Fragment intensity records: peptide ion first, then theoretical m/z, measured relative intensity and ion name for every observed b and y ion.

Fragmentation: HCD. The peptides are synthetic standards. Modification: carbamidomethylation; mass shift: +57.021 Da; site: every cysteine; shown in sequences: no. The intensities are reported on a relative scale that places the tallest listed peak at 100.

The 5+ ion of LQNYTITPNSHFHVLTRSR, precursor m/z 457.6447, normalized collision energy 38
175.119 59 y1
242.150 71 b2
262.151 10 y2
356.193 35 b3
366.230 9 y6^2
384.884 19 y9^3
413.895 8 y10^3
434.759 58 y7^2
451.909 13 y11^3
484.260 48 y12^3
508.293 69 y8^2
519.256 12 b4
576.823 41 y9^2
620.339 76 y10^2
632.384 22 y5
677.360 100 y11^2
724.375 12 y18^3
725.887 41 y12^2
731.452 9 y6
733.388 9 b6
868.511 10 y7

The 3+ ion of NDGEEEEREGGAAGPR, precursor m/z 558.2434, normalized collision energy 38
175.119 17 y1
230.077 26 b2
272.172 4 y2
329.193 10 y3
400.230 15 y4
435.731 24 y9^2
471.267 3 y5
500.252 39 y10^2
528.289 8 y6
564.773 48 y11^2
585.310 20 y7
629.295 86 y12^2
693.816 23 y13^2
714.353 19 y8
722.327 100 y14^2
779.840 28 y15^2

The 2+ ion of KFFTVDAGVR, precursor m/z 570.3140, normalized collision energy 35
175.119 13 y1
259.140 7 y5^2
274.187 1 y2
276.171 11 b2
331.209 4 y3
359.198 1 y7^2
402.246 61 y4
423.239 5 b3
506.267 3 y9^2
517.273 20 y5
524.287 1 b4
616.341 18 y6
623.355 1 b5
717.389 44 y7
738.382 2 b6
864.457 100 y8
866.441 1 b8
1011.526 63 y9

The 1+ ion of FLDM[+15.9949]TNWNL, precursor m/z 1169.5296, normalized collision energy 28
261.160 14 b2
376.187 44 b3
523.222 55 b4
624.270 44 b5
738.313 71 b6
924.392 100 b7
1038.435 40 b8

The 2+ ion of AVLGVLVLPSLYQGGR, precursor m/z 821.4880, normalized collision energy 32
171.113 10 b2
175.119 1 y1
232.140 1 y2
284.197 7 b3
289.162 2 y3
341.218 27 b4
417.220 2 y4
439.230 2 y8^2
440.287 22 b5
495.772 1 y9^2
553.371 23 b6
580.284 3 y5
652.439 8 b7
693.368 1 y6
765.523 1 b8
780.400 3 y7
877.453 100 y8
990.537 45 y9
1089.605 38 y10
1202.689 36 y11
1301.758 4 y12
1358.779 7 y13
1471.863 2 y14

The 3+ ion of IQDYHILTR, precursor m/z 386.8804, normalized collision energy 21
175.119 3 y1
195.129 1 y3^2
242.150 10 b2
251.671 2 y4^2
276.167 7 y2
320.200 22 y5^2
329.153 6 b5^2
357.177 5 b3
385.695 2 b6^2
389.251 27 y3
401.732 27 y6^2
459.246 90 y7^2
492.761 1 b8^2
502.335 26 y4
520.240 1 b4
523.275 100 y8^2
639.394 7 y5
657.299 5 b5
770.383 1 b6
802.457 3 y6
917.484 1 y7

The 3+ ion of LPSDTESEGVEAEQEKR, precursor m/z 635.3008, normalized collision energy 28
175.119 18 y1
211.144 15 b2
303.214 9 y2
380.701 10 y6^2
445.222 17 y7^2
523.267 13 y9^2
560.315 16 y4
631.305 27 y11^2
689.358 17 y5
695.826 10 y12^2
746.350 17 y13^2
760.395 31 y6
803.863 27 y14^2
847.379 100 y15^2
889.437 41 y7
895.906 53 y16^2
916.389 18 b9
1015.458 10 b10
1045.527 10 y9

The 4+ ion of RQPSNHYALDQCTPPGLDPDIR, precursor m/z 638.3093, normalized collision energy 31
175.119 6 y1
250.645 3 y4^2
285.167 5 b2
288.203 76 y2
360.680 12 b6^2
394.860 1 b10^3
403.230 1 y3
437.546 1 b11^3
441.738 19 y8^2
442.212 16 b7^2
477.731 41 b8^2
490.264 100 y9^2
490.890 2 b12^3
500.283 51 y4
534.273 27 b9^2
583.295 10 b5
591.786 63 b10^2
615.310 6 y5
655.815 41 b11^2
720.354 10 b6
728.394 3 y6
735.831 13 b12^2
742.346 1 y13^2
785.415 11 y7
786.355 8 b13^2
882.468 42 y8
954.454 6 b8
979.521 40 y9
1067.538 4 b9
1080.568 1 y10
1182.565 5 b10

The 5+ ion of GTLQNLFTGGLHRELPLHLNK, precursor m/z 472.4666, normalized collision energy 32
131.081 38 y2^2
147.113 36 y1
159.076 34 b2
256.153 10 y4^2
261.156 52 y2
361.221 19 y6^2
374.240 30 y3
400.219 11 b4
417.763 6 y7^2
419.579 3 y10^3
476.281 18 y12^3
495.288 59 y13^3
511.299 34 y4
514.262 35 b5
528.970 100 y14^3
560.335 8 y9^2
577.993 16 y15^3
578.981 4 b16^3
624.383 6 y5
627.346 33 b6
628.865 29 y10^2
685.407 13 y11^2
713.917 28 y12^2
721.436 56 y6
742.428 96 y13^2
792.952 50 y14^2
834.520 7 y7
866.486 16 y15^2

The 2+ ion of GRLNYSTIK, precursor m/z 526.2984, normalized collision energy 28
147.113 99 y1
214.130 6 b2
260.197 36 y2
302.664 2 b5^2
327.214 1 b3
346.180 4 b6^2
361.245 10 y3
396.704 3 b7^2
419.737 1 y7^2
441.257 6 b4
448.277 8 y4
453.246 1 b8^2
604.320 13 b5
611.340 8 y5
691.352 17 b6
725.383 5 y6
792.400 100 b7
838.467 9 y7
905.484 64 b8